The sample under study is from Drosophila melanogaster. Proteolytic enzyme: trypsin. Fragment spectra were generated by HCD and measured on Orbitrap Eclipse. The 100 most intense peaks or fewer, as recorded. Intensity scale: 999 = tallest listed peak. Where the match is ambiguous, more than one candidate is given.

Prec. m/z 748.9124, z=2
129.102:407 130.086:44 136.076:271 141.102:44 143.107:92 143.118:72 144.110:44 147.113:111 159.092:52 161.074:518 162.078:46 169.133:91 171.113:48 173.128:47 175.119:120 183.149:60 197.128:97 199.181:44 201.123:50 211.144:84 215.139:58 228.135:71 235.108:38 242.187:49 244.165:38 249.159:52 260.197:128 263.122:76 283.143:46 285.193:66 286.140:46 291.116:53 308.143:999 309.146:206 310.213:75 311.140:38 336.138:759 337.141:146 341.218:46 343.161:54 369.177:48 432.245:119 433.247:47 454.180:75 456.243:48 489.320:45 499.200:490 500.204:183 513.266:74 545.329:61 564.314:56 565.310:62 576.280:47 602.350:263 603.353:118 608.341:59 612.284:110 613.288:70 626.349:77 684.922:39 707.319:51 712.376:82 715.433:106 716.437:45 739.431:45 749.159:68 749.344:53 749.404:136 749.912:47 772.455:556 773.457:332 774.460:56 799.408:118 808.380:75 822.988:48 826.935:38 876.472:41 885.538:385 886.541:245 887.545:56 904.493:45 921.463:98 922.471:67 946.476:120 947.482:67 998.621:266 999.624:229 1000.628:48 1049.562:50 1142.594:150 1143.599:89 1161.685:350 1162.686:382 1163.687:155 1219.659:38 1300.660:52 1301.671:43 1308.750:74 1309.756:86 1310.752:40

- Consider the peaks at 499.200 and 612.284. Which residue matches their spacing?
  The spacing of 113.084 matches leucine or isoleucine (L/I), whose residue mass is 113.084.

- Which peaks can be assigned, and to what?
  y1-H2O 129.102
y1-NH3 130.086
imm Y 136.076
internal IG-CO 143.118
y1 147.113
a1 161.074
a1 isotope 162.078
internal IG 171.113
internal GLG 228.135
y2-H2O 242.187
y2 260.197
internal FY-CO 283.143
internal LGD 286.140
a2 308.143
a2 isotope 309.146
internal FY 311.140
b2 336.138
b2 isotope 337.141
internal IGLG 341.218
internal GLGD 343.161
y4 432.245
y4 isotope 433.247
b3 499.200
b3 isotope 500.204
y5 545.329
y6 602.350
y6 isotope 603.353
b4 612.284
b4 isotope 613.288
y7 715.433
y7 isotope 716.437
y8 772.455
y8 isotope 773.457
y8 2nd isotope 774.460
y9 885.538
y9 isotope 886.541
y9 2nd isotope 887.545
y10 998.621
y10 isotope 999.624
y10 2nd isotope 1000.628
y11 1161.685
y11 isotope 1162.686
y11 2nd isotope 1163.687
y12 1308.750
y12 isotope 1309.756
y12 2nd isotope 1310.752

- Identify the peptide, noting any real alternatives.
  [+57.0215]-MFYLIGLGLGDLK - 85%

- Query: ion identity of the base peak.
  It is a2 at m/z 308.143: the first 2 residues (MF), charge 1+, minus CO.

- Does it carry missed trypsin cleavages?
  No, none.

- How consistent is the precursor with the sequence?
  Theory gives m/z 748.9127; the error is then -0.4 ppm.

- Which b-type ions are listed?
  b2, b3 and b4.